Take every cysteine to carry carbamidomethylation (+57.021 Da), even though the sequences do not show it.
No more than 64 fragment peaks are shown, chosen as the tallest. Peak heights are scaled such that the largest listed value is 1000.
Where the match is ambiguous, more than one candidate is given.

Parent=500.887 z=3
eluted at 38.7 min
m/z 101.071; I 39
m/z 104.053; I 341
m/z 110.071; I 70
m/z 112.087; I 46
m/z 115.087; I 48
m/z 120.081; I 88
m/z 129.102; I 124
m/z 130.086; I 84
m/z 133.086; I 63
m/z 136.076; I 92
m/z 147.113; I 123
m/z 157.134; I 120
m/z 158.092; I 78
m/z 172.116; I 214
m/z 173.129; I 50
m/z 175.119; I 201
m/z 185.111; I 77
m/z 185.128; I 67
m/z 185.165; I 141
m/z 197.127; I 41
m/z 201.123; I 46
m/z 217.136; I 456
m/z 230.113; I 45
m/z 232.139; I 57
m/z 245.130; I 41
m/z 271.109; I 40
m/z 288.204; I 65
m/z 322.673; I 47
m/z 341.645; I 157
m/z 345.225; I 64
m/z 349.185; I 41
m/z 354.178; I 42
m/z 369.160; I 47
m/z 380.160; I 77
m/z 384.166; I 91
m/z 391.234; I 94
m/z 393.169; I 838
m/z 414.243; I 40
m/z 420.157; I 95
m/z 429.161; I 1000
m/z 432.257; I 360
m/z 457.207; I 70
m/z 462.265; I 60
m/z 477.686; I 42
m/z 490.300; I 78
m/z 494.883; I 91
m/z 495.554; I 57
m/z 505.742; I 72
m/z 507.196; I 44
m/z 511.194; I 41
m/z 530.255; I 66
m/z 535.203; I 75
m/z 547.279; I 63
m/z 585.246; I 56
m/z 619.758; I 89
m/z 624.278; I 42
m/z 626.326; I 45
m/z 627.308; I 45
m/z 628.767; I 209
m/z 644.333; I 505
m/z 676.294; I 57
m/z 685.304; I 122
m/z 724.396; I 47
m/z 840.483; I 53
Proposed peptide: MLSGFAPDPDSLGR, carrying a calcium ion in place of two protons (+37.947 Da) at an undetermined site, 0.90
Peaks accounted for:
* 175.119 = y1
* 232.139 = y2
* 345.225 = y3
* 432.257 = y4
* 547.279 = y5
* 644.333 = y6
* 322.673 = y6++
* 585.246 = y11++
* 628.767 = y12++
* 685.304 = y13++
* 457.207 = y13+++
* 245.130 = b2
* 158.092 = y1-NH3
* 414.243 = y4-H2O
* 530.255 = y5-NH3
* 626.326 = y6-H2O
* 627.308 = y6-NH3
* 619.758 = y12-H2O++
* 676.294 = y13-H2O++
* 217.136 = a2
* 494.883 = precursor-H2O+++
* 104.053 = Imm-M
* 112.087 = Imm-R-NH3
* 120.081 = Imm-F

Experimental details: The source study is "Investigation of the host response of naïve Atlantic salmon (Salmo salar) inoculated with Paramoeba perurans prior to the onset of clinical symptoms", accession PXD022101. The specimen is from Salmo salar. Naive Atlantic salmon were challenged with the amoeba Paramoeba perurans, the cause of amoebic gill disease, and gill and serum were sampled from unchallenged controls and at 2, 3, 4, 7, 9, 11 and 14 days post-inoculation (four fish per timepoint). Label-free proteomics compared each timepoint with naive controls to characterise the early host immune response. This deposit holds serum runs only. Conditions of this sample: material: blood serum. Enzyme used for proteolysis: trypsin. The instrument was Q Exactive, and the fragmentation method was HCD.